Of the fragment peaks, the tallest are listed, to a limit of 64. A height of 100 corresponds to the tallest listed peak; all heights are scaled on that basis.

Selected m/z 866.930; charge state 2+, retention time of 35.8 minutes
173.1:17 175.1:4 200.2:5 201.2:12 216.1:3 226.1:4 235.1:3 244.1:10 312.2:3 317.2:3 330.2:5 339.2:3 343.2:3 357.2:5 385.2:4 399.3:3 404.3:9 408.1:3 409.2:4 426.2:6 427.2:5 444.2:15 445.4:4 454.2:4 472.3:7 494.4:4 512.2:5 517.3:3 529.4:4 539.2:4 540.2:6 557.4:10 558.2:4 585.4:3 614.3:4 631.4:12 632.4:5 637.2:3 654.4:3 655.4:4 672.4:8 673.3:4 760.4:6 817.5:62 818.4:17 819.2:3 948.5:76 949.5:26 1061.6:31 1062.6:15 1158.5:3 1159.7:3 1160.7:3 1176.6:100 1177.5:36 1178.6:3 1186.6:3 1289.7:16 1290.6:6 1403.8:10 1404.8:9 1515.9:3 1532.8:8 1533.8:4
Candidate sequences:
#1 SIENIDIMGENISAAR	0.99
Formula: C71H121N21O27S; Monoisotopic mass: 1731.8461 Da; Bonds covered: 13 of 15; Residues the ladder does not order: S1-I2
Fragment ions: 173.1: a2, 175.1: y1, 201.2: b2, 312.2: b3-H2O, 317.2: y3, 330.2: b3, 404.3: y4, 409.2: y8++, 426.2: b4-H2O, 444.2: b4, 445.4: b4 iso1, 517.3: y5, 529.4: a5, 539.2: b5-H2O, 540.2: b5-NH3, 557.4: b5, 558.2: b5 iso1, 614.3: y6-NH3, 631.4: y6, 632.4: y6 iso1, 654.4: b6-H2O, 655.4: b6-NH3, 672.4: b6, 673.3: b6 iso1, 760.4: y7, 817.5: y8, 818.4: y8 iso1, 948.5: y9, 949.5: y9 iso1, 1061.6: y10, 1062.6: y10 iso1, 1158.5: y11-H2O, 1159.7: y11-NH3, 1160.7: y11-NH3 iso1, 1176.6: y11, 1177.5: y11 iso1, 1289.7: y12, 1290.6: y12 iso1, 1403.8: y13, 1404.8: y13 iso1, 1515.9: y14-NH3, 1532.8: y14, 1533.8: y14 iso1

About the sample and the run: An anaerobic enrichment culture dominated by Acetobacterium wieringae (with a minor Comamonas sp.) was grown on H2/bicarbonate with or without isoprene to find proteins involved in isoprene reduction to methylbutene. Label-free comparative metaproteomics of replicate cultures from both conditions was combined with metagenome-assembled genomes. Sample conditions: organism: enrichment culture (Acetobacterium wieringae and Comamonas sp.); material: cells; medium: H2/bicarbonate minimal medium; treatment: no isoprene; time: 10 days. Digestion enzyme: trypsin. Mass spectrometer: Orbitrap Fusion Lumos. Fragmentation method: HCD. MS2 resolution: low (0.5 m/z tolerance).